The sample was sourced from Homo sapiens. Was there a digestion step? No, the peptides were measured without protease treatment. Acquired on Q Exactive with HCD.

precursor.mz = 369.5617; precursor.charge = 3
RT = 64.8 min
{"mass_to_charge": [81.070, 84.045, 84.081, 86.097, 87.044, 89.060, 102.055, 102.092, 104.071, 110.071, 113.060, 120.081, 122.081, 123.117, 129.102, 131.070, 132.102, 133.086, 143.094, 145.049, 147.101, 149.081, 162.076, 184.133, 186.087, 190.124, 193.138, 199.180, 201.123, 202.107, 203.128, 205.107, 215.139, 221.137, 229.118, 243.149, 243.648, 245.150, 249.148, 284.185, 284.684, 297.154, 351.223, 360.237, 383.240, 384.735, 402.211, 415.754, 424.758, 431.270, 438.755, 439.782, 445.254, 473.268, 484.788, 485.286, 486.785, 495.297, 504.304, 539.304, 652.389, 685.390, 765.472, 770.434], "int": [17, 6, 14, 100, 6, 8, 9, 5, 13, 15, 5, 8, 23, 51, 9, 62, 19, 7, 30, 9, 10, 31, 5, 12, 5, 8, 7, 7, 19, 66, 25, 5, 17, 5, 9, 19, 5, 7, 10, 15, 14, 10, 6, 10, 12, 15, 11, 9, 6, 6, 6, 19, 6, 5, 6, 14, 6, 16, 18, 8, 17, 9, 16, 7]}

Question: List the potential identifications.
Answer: VELLIRNHL - near certain, 99%

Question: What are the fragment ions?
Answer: immonium E-H2O = 84.05, immonium L/I = 86.10, immonium E = 102.06, immonium H = 110.07, y1+ = 132.10, a2+ = 201.12, b2+ = 229.12, y6++ = 383.24, y7-NH3++ = 431.27, y7++ = 439.78, y8-H2O++ = 495.30, y8++ = 504.30, y4+ = 539.30, y5+ = 652.39, y6+ = 765.47

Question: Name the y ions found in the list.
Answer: y1, y4, y5, y6, y7 and y8.

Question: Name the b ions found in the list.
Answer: b2.

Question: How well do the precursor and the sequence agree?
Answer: The calculated m/z is 369.5609, so the error is +2.2 ppm.

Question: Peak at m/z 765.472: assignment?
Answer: m/z 765.472 is due to y6+, that is, the last 6 residues (LIRNHL), charge 1+.